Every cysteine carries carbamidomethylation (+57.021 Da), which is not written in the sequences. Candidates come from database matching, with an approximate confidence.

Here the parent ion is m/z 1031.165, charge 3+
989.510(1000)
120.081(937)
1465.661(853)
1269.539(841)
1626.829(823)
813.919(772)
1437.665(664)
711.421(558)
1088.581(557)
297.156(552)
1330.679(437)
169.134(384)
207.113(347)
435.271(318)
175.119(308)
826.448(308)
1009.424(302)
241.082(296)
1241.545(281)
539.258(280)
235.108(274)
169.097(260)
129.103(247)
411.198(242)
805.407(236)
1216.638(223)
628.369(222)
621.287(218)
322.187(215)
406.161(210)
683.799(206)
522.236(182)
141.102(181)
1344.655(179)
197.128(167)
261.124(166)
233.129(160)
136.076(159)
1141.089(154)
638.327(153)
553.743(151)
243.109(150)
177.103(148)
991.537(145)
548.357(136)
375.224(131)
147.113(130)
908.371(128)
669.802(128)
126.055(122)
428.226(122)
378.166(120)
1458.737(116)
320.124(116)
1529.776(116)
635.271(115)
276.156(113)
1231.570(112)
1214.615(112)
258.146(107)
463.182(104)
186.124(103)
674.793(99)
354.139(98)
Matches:
1. SFGTEDRDTPYPVPAQNQVYDYILFR, probability 99%
Theoretical neutral mass: 3090.4723 Da | Share of listed intensity explained: 80% | Backbone bonds with an ion: 19 of 25
Peak labels:
989.510(1000) (y7)
120.081(937) (F immonium)
1465.661(853) (b13)
1269.539(841) (b11)
1626.829(823) (y13)
813.919(772) (y13^2)
1437.665(664) (a13)
711.421(558) (y5)
1088.581(557) (y8)
297.156(552) (internal PAQ)
1330.679(437) (y10)
169.134(384) (internal PV-CO)
207.113(347) (a2)
435.271(318) (y3)
175.119(308) (y1)
826.448(308) (y6)
1009.424(302) (b9)
241.082(296) (n/a)
1241.545(281) (a11)
539.258(280) (internal PAQNQ)
235.108(274) (b2)
169.097(260) (internal PA)
129.103(247) (n/a)
411.198(242) (internal PAQN)
805.407(236) (y13-NH3^2)
1216.638(223) (y9)
628.369(222) (n/a)
621.287(218) (n/a)
322.187(215) (y2)
406.161(210) (n/a)
683.799(206) (b12^2)
522.236(182) (n/a)
141.102(181) (internal PA-CO)
1344.655(179) (n/a)
197.128(167) (internal PV)
261.124(166) (internal PY)
233.129(160) (internal PY-CO)
136.076(159) (Y immonium)
1141.089(154) (n/a)
638.327(153) (internal PAQNQV)
553.743(151) (b10^2)
243.109(150) (internal QN)
177.103(148) (n/a)
991.537(145) (n/a)
548.357(136) (y4)
375.224(131) (n/a)
147.113(130) (n/a)
908.371(128) (b8)
669.802(128) (n/a)
126.055(122) (n/a)
428.226(122) (n/a)
378.166(120) (internal VYD)
1458.737(116) (y11)
320.124(116) (n/a)
1529.776(116) (y12)
635.271(115) (b11^2)
276.156(113) (n/a)
1231.570(112) (n/a)
1214.615(112) (n/a)
258.146(107) (n/a)
463.182(104) (n/a)
186.124(103) (n/a)
674.793(99) (b12-H2O^2)
354.139(98) (n/a)

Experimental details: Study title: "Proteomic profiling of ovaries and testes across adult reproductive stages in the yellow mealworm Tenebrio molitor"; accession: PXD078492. Sample from Tenebrio molitor. Sample details: material: ovary; time: 1 days post-eclosion. Peptides were generated by digestion with trypsin. Acquisition details: instrument Q Exactive HF, fragmentation HCD.